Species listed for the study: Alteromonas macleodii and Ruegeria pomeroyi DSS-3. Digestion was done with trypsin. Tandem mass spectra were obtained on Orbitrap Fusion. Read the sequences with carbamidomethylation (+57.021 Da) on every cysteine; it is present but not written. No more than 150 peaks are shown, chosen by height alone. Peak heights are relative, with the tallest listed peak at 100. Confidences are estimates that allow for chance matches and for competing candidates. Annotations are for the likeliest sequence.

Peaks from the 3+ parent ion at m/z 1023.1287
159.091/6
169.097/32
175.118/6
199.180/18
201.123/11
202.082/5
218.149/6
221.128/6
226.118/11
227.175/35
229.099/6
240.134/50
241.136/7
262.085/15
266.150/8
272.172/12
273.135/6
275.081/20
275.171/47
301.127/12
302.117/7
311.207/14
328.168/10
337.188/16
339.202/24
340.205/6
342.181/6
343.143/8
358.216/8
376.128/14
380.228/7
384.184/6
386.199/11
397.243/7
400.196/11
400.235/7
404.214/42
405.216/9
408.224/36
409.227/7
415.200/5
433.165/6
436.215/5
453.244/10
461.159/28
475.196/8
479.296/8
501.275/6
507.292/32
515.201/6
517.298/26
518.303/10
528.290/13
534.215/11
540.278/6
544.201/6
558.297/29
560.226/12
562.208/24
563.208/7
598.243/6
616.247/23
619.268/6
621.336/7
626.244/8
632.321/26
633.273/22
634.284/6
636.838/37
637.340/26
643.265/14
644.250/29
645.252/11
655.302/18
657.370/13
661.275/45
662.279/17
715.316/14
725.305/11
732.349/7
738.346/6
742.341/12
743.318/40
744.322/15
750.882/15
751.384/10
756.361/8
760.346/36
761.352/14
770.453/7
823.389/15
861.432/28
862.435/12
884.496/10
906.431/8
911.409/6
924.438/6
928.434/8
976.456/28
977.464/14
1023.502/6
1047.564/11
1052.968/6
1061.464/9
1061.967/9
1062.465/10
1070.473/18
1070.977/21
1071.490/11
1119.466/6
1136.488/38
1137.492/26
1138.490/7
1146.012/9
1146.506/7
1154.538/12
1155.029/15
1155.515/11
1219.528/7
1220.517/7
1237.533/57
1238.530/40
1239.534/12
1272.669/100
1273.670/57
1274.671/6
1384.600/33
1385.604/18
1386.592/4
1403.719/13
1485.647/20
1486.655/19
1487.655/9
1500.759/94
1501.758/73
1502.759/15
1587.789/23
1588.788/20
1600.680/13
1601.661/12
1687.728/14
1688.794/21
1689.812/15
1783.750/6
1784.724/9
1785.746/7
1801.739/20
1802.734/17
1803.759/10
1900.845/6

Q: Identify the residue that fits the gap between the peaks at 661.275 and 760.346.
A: Here the gap is 99.071, a match for valine (V) with its residue mass of 99.068.

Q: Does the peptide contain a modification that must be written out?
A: No modifications to list.

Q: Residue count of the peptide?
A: Peptide length = 28 residues.

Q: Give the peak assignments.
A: y2 +AK (218.15), y3 +G (275.17), y4 +E (404.21), y5 +I (517.30), y6 +D (632.32), y8 +TQ (861.43), y9 +D (976.46), y10 +C (1136.49), y11 +T (1237.53), y11++ (619.27), y12 +F (1384.60), y13 +T (1485.65), y14 +D (1600.68), y15 +S (1687.73), y16 +N (1801.74), y17 +V (1900.85), y20++ +PAA (1070.47), b2 +VT (201.12), b4 +CN (475.20), b5 +W (661.28), b6 +V (760.35), b8 +PA (928.43), y4-H2O (386.20), y10-NH3 (1119.47), y11-H2O (1219.53), y11-NH3 (1220.52), y16-H2O (1783.75), y16-NH3 (1784.72), y20-H2O++ (1061.46), y22-NH3++ (1146.01), b3-H2O (343.14), b5-H2O (643.27), b5-NH3 (644.25), b6-H2O (742.34), b8-NH3 (911.41), a6 (732.35), int(APA) (240.13), int(PAP) (266.15), int(PAPA) (337.19), int(PAAV) (339.20), int(TCN) (376.13), int(NWV) (400.20), int(PAPAA) (408.22), int(PAAVN) (453.24), int(CNW) (461.16), int(PAPAAV) (507.29), int(PAAVNS) (540.28), int(CNWV) (560.23), int(TCNW) (562.21), imm(W) (159.09), int(APA) 13C (241.14), int(PAAV) 13C (340.21), y4 13C (405.22), int(PAPAA) 13C (409.23), y5 13C (518.30), int(TCNW) 13C (563.21), b5-NH3 13C (645.25), b5 13C (662.28), b6 13C (761.35), y8 13C (862.44), y9 13C (977.46), y20-H2O++ 13C (1061.97), y20-H2O++ 13C2 (1062.47), y20++ 13C (1070.98), y10 13C (1137.49), y10 13C2 (1138.49), y22-NH3++ 13C (1146.51), y11 13C (1238.53), y11 13C2 (1239.53), y12 13C (1385.60), y13 13C (1486.66), y13 13C2 (1487.66), y16 13C (1802.73)

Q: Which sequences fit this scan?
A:
#1 VTCNWVPAPAAVNSDTFTCDTQDIEGAK (confidence 0.99)
Looks chimeric with: LLMTSPMPQYNLVGTGAPR [z=2] - y1 (175.12), b2 (227.18), y2 (272.17), b3 (358.22), y5 (501.28), y6 (558.30), y7 (657.37), y8 (770.45), y9 (884.50), y10 (1047.56), y12 (1272.67), y14 (1500.76), y15 (1587.79)